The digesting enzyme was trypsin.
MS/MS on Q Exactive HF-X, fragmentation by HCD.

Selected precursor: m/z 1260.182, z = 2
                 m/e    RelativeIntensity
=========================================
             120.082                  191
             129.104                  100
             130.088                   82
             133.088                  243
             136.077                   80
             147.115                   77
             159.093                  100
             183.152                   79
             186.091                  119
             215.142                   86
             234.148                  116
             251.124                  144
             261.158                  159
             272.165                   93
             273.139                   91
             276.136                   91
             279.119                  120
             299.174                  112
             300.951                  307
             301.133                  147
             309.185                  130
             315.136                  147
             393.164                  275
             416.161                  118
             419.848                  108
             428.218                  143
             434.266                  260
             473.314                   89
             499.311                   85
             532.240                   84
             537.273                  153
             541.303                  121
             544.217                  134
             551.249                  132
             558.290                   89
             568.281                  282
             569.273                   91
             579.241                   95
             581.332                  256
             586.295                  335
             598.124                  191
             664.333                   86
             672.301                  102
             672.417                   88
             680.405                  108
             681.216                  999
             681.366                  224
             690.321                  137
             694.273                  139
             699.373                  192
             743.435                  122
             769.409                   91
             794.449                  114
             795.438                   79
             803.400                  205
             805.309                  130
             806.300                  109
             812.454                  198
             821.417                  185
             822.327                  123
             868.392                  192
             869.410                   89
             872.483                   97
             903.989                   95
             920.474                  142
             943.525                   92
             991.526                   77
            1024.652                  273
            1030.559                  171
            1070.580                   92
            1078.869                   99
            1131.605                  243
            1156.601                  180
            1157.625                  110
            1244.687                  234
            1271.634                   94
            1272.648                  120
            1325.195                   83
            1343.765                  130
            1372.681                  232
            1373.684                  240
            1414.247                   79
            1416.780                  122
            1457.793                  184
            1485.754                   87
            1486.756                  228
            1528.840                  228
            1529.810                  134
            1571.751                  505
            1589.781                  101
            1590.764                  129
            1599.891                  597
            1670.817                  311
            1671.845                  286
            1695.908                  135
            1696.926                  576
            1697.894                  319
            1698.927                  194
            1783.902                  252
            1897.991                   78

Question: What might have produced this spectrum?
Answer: SLGEYSALVAANVLTSAEAAQLVNK
Assignment confidence: 99%

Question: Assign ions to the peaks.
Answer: 147.115 is y1 | 261.158 is y2 | 473.314 is y4 | 672.417 is y6 | 743.435 is y7 | 872.483 is y8 | 943.525 is y9 | 1030.559 is y10 | 1131.605 is y11 | 1244.687 is y12 | 1343.765 is y13 | 1457.793 is y14 | 1528.840 is y15 | 1599.891 is y16 | 1698.927 is y17 | 821.417 is b8 | 920.474 is b9 | 991.526 is b10 | 129.104 is y1-H2O | 130.088 is y1-NH3 | 532.240 is b5-H2O | 690.321 is b7-H2O | 803.400 is b8-H2O | 136.077 is imm. Y

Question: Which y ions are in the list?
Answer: y1, y2, y4, y6, y7, y8, y9, y10, y11, y12, y13, y14, y15, y16 and y17.

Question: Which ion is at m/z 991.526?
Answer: You are looking at b10 at m/z 991.526, which corresponds to the first 10 residues (SLGEYSALVA), charge 1+.

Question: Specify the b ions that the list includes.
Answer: b8, b9 and b10.